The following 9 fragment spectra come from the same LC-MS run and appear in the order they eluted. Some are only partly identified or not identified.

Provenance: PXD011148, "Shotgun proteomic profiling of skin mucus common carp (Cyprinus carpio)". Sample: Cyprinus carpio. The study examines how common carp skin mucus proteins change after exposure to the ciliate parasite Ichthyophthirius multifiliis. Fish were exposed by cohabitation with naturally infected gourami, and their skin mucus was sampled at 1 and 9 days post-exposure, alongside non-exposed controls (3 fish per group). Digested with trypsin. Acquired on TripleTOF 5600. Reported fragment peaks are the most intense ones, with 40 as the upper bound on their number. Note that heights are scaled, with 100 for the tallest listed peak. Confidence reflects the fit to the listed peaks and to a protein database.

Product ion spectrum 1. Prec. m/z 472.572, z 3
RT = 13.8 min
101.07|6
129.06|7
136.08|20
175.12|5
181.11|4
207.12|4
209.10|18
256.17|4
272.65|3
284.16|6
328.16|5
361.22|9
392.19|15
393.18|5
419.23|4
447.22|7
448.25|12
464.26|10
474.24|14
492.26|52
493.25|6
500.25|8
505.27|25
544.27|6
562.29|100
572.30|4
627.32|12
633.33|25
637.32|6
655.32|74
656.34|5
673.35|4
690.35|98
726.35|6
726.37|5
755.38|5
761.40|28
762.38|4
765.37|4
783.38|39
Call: (+42.01)-SYLNIFMSKDR, strong, 90%
Mods: acetylation on the N-terminus; Chemical formula: C63H98N16O19S; Theoretical neutral mass: 1414.6915 Da; Taxon: Cyprinus carpio; Measured neutral mass: 1414.694 Da
Marked peaks:
101.07|6 ?
129.06|7 ?
136.08|20 imm Y
175.12|5 y(1)
181.11|4 ?
207.12|4 ?
209.10|18 ?
256.17|4 ?
272.65|3 ?
284.16|6 ?
328.16|5 ?
361.22|9 ?
392.19|15 y(6)++
393.18|5 ?
419.23|4 ?
447.22|7 ?
448.25|12 ?
464.26|10 ?
474.24|14 ?
492.26|52 ?
493.25|6 ?
500.25|8 ?
505.27|25 y(4)
544.27|6 ?
562.29|100 y(9)++
572.30|4 ?
627.32|12 ?
633.33|25 b(5)
637.32|6 ?
655.32|74 ?
656.34|5 ?
673.35|4 ?
690.35|98 ?
726.35|6 ?
726.37|5 ?
755.38|5 ?
761.40|28 ?
762.38|4 b(6)-H2O
765.37|4 y(6)-H2O
783.38|39 y(6)

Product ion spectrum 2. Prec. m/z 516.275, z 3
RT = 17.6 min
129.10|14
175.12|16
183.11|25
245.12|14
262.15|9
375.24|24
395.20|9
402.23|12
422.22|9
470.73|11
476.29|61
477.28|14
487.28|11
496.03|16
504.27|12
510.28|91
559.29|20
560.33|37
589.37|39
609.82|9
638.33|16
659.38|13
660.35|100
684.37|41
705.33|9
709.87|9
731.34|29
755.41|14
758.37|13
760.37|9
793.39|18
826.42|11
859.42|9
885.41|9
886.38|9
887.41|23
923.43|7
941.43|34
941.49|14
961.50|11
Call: QVTTRQEDITLSR, very strong, 99%
Mods: none; Chemical formula: C63H111N21O24; Theoretical neutral mass: 1545.8111 Da; Taxon: Cyprinus carpio; Measured neutral mass: 1545.803 Da
Marked peaks:
129.10|14 ?
175.12|16 y(1)
183.11|25 ?
245.12|14 y(2)-NH3
262.15|9 y(2)
375.24|24 y(3)
395.20|9 ?
402.23|12 ?
422.22|9 b(7)++
470.73|11 b(8)-H2O++
476.29|61 y(4)
477.28|14 ?
487.28|11 ?
496.03|16 ?
504.27|12 ?
510.28|91 precursor-H2O+++
559.29|20 y(9)++
560.33|37 ?
589.37|39 y(5)
609.82|9 y(10)++
638.33|16 ?
659.38|13 ?
660.35|100 y(11)++
684.37|41 ?
705.33|9 ?
709.87|9 y(12)++
731.34|29 ?
755.41|14 ?
758.37|13 ?
760.37|9 ?
793.39|18 ?
826.42|11 ?
859.42|9 ?
885.41|9 ?
886.38|9 ?
887.41|23 ?
923.43|7 ?
941.43|34 b(8)-NH3
941.49|14 ?
961.50|11 y(8)

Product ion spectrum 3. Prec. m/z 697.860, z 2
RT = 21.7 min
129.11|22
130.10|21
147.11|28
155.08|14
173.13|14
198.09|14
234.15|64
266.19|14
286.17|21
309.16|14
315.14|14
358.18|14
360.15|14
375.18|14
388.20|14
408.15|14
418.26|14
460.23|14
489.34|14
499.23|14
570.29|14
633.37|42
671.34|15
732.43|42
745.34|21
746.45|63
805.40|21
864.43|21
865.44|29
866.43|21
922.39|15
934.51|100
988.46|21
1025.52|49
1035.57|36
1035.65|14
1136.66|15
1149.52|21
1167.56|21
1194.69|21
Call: GSNTTSTLSQAISK, strong, 90%
Mods: none; Chemical formula: C56H99N17O24; Theoretical neutral mass: 1393.7049 Da; Measured neutral mass: 1393.705 Da
Marked peaks:
129.11|22 ?
130.10|21 ?
147.11|28 y(1)
155.08|14 ?
173.13|14 ?
198.09|14 ?
234.15|64 y(2)
266.19|14 ?
286.17|21 ?
309.16|14 ?
315.14|14 ?
358.18|14 ?
360.15|14 b(4)
375.18|14 ?
388.20|14 ?
408.15|14 ?
418.26|14 ?
460.23|14 ?
489.34|14 ?
499.23|14 ?
570.29|14 ?
633.37|42 y(6)
671.34|15 ?
732.43|42 ?
745.34|21 b(8)-NH3
746.45|63 y(7)
805.40|21 ?
864.43|21 ?
865.44|29 ?
866.43|21 ?
922.39|15 ?
934.51|100 y(9)
988.46|21 ?
1025.52|49 ?
1035.57|36 y(10)
1035.65|14 ?
1136.66|15 ?
1149.52|21 ?
1167.56|21 ?
1194.69|21 ?

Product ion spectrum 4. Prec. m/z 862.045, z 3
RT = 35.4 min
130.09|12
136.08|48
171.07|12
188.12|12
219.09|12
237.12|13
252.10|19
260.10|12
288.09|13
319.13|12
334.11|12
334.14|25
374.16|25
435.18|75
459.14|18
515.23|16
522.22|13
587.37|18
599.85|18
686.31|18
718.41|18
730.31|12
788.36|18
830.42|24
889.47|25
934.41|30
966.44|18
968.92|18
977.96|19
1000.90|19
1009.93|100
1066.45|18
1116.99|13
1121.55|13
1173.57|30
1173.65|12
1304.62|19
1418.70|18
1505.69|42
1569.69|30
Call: TSYTISSGSMSGGM(+15.99)SGGMGGGMGGGIRK, very weak, 30%; TSYTISSGSMSGGMSGGM(+15.99)GGGMGGGIRK, very weak, 25%; something else, weak, 45%
Measured neutral mass: 2583.113 Da
Marked peaks (first sequence):
130.09|12 ?
136.08|48 imm Y
171.07|12 b(2)-H2O
188.12|12 ?
219.09|12 ?
237.12|13 ?
252.10|19 ?
260.10|12 ?
288.09|13 ?
319.13|12 ?
334.11|12 ?
334.14|25 b(3)-H2O
374.16|25 ?
435.18|75 b(4)-H2O
459.14|18 ?
515.23|16 ?
522.22|13 ?
587.37|18 y(6)
599.85|18 ?
686.31|18 ?
718.41|18 y(7)
730.31|12 ?
788.36|18 ?
830.42|24 ?
889.47|25 y(10)
934.41|30 ?
966.44|18 ?
968.92|18 ?
977.96|19 ?
1000.90|19 ?
1009.93|100 y(23)++
1066.45|18 ?
1116.99|13 y(25)++
1121.55|13 ?
1173.57|30 ?
1173.65|12 ?
1304.62|19 y(15)-CH4SO
1418.70|18 ?
1505.69|42 ?
1569.69|30 y(18)

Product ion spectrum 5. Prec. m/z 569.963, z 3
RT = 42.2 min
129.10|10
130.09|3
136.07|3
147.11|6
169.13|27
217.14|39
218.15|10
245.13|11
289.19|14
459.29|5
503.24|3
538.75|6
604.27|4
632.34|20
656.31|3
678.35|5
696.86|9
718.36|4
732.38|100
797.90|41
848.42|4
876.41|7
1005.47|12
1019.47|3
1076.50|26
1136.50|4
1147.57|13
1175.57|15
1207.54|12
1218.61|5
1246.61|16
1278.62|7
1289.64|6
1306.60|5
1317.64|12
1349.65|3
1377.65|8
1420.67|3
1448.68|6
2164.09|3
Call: IMAEIRDQYEAVAAK, strong, 95%
Mods: none; Chemical formula: C74H122N20O24S; Theoretical neutral mass: 1706.8662 Da; Measured neutral mass: 1706.867 Da
Marked peaks:
129.10|10 y(1)-H2O
130.09|3 y(1)-NH3
136.07|3 imm Y
147.11|6 y(1)
169.13|27 ?
217.14|39 a(2)
218.15|10 y(2)
245.13|11 b(2)
289.19|14 y(3)
459.29|5 y(5)
503.24|3 ?
538.75|6 ?
604.27|4 ?
632.34|20 y(11)++
656.31|3 ?
678.35|5 ?
696.86|9 y(12)++
718.36|4 ?
732.38|100 y(13)++
797.90|41 y(14)++
848.42|4 ?
876.41|7 ?
1005.47|12 ?
1019.47|3 ?
1076.50|26 ?
1136.50|4 ?
1147.57|13 ?
1175.57|15 ?
1207.54|12 ?
1218.61|5 ?
1246.61|16 ?
1278.62|7 ?
1289.64|6 ?
1306.60|5 ?
1317.64|12 ?
1349.65|3 ?
1377.65|8 ?
1420.67|3 ?
1448.68|6 ?
2164.09|3 ?

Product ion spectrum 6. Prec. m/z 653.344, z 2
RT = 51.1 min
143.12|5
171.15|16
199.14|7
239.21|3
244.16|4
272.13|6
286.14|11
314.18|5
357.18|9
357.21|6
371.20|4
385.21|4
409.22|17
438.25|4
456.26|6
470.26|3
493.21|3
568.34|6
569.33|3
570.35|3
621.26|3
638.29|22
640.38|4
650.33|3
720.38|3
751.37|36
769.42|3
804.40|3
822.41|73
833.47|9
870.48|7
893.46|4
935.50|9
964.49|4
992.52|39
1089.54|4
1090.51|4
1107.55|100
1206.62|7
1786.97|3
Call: VVDGLAINDFSR, very strong, 99%
Mods: none; Chemical formula: C57H92N16O19; Theoretical neutral mass: 1304.6725 Da; Measured neutral mass: 1304.673 Da
Marked peaks:
143.12|5 ?
171.15|16 a(2)
199.14|7 b(2)
239.21|3 ?
244.16|4 ?
272.13|6 int VDG
286.14|11 int DGL
314.18|5 ?
357.18|9 int DGLA
357.21|6 ?
371.20|4 b(4)
385.21|4 int VDGL
409.22|17 y(3)
438.25|4 ?
456.26|6 ?
470.26|3 ?
493.21|3 ?
568.34|6 ?
569.33|3 ?
570.35|3 ?
621.26|3 y(5)-NH3
638.29|22 y(5)
640.38|4 ?
650.33|3 ?
720.38|3 ?
751.37|36 y(6)
769.42|3 ?
804.40|3 y(7)-H2O
822.41|73 y(7)
833.47|9 ?
870.48|7 ?
893.46|4 ?
935.50|9 y(8)
964.49|4 ?
992.52|39 y(9)
1089.54|4 y(10)-H2O
1090.51|4 y(10)-NH3
1107.55|100 y(10)
1206.62|7 y(11)
1786.97|3 ?

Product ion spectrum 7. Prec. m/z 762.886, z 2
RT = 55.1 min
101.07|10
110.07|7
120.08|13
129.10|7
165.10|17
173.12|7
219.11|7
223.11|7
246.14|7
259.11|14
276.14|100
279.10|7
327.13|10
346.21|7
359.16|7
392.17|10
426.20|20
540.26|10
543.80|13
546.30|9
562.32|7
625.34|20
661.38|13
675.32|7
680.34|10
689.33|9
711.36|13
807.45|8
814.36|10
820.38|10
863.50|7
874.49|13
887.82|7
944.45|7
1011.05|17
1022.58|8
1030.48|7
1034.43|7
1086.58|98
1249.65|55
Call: FQYPDNVVNSLTK, strong, 90%
Mods: none; Chemical formula: C69H105N17O22; Theoretical neutral mass: 1523.7620 Da; Measured neutral mass: 1523.757 Da
Marked peaks:
101.07|10 imm Q
110.07|7 ?
120.08|13 imm F
129.10|7 ?
165.10|17 ?
173.12|7 ?
219.11|7 ?
223.11|7 ?
246.14|7 ?
259.11|14 b(2)-NH3
276.14|100 b(2)
279.10|7 ?
327.13|10 int PDN
346.21|7 ?
359.16|7 ?
392.17|10 ?
426.20|20 int PDNV
540.26|10 ?
543.80|13 y(10)++
546.30|9 ?
562.32|7 y(5)
625.34|20 y(11)++
661.38|13 y(6)
675.32|7 ?
680.34|10 y(12)-H2O++
689.33|9 ?
711.36|13 ?
807.45|8 ?
814.36|10 ?
820.38|10 ?
863.50|7 ?
874.49|13 y(8)
887.82|7 ?
944.45|7 ?
1011.05|17 ?
1022.58|8 ?
1030.48|7 ?
1034.43|7 ?
1086.58|98 y(10)
1249.65|55 y(11)

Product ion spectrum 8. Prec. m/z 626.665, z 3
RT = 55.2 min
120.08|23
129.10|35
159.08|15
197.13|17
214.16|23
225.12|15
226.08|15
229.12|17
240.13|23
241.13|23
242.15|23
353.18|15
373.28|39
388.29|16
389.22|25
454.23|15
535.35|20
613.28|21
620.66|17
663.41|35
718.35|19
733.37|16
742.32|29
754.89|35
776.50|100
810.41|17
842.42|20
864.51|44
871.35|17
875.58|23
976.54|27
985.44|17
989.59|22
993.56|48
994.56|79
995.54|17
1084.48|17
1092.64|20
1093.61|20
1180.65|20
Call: QLQTC(+57.02)EENVLQFIKK, strong, 90%
Mods: carbamidomethylation on C5; Chemical formula: C82H136N22O26S; Theoretical neutral mass: 1876.9717 Da; Measured neutral mass: 1876.973 Da
Marked peaks:
120.08|23 imm F
129.10|35 ?
159.08|15 ?
197.13|17 ?
214.16|23 a(2)
225.12|15 b(2)-NH3
226.08|15 ?
229.12|17 ?
240.13|23 ?
241.13|23 ?
242.15|23 b(2)
353.18|15 b(3)-NH3
373.28|39 ?
388.29|16 y(3)
389.22|25 int LQF
454.23|15 b(4)-NH3
535.35|20 ?
613.28|21 b(5)-H2O
620.66|17 precursor-H2O+++
663.41|35 y(5)
718.35|19 ?
733.37|16 ?
742.32|29 b(6)-H2O
754.89|35 y(12)++
776.50|100 y(6)
810.41|17 y(13)-NH3++
842.42|20 ?
864.51|44 ?
871.35|17 b(7)-H2O
875.58|23 y(7)
976.54|27 ?
985.44|17 ?
989.59|22 ?
993.56|48 ?
994.56|79 ?
995.54|17 ?
1084.48|17 b(9)-H2O
1092.64|20 ?
1093.61|20 ?
1180.65|20 ?

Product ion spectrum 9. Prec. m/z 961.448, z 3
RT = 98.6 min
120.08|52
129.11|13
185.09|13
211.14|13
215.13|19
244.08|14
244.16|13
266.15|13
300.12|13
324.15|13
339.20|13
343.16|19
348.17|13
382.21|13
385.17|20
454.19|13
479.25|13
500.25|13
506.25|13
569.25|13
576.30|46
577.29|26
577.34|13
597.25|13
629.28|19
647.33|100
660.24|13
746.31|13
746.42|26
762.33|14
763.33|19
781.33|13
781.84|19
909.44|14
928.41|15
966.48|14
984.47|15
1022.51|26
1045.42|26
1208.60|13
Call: SPAEPSDSASDFALDALADEFVAPSSASK, strong, 90%
Mods: none; Chemical formula: C124H188N30O49; Theoretical neutral mass: 2881.3141 Da; Measured neutral mass: 2881.322 Da
Marked peaks:
120.08|52 imm F
129.11|13 ?
185.09|13 ?
211.14|13 ?
215.13|19 ?
244.08|14 ?
244.16|13 ?
266.15|13 ?
300.12|13 int PSD
324.15|13 ?
339.20|13 ?
343.16|19 ?
348.17|13 ?
382.21|13 ?
385.17|20 b(4)
454.19|13 ?
479.25|13 y(5)
500.25|13 ?
506.25|13 ?
569.25|13 b(6)
576.30|46 y(6)
577.29|26 ?
577.34|13 ?
597.25|13 ?
629.28|19 ?
647.33|100 y(7)
660.24|13 ?
746.31|13 ?
746.42|26 ?
762.33|14 ?
763.33|19 ?
781.33|13 ?
781.84|19 ?
909.44|14 ?
928.41|15 ?
966.48|14 ?
984.47|15 ?
1022.51|26 y(10)
1045.42|26 ?
1208.60|13 y(12)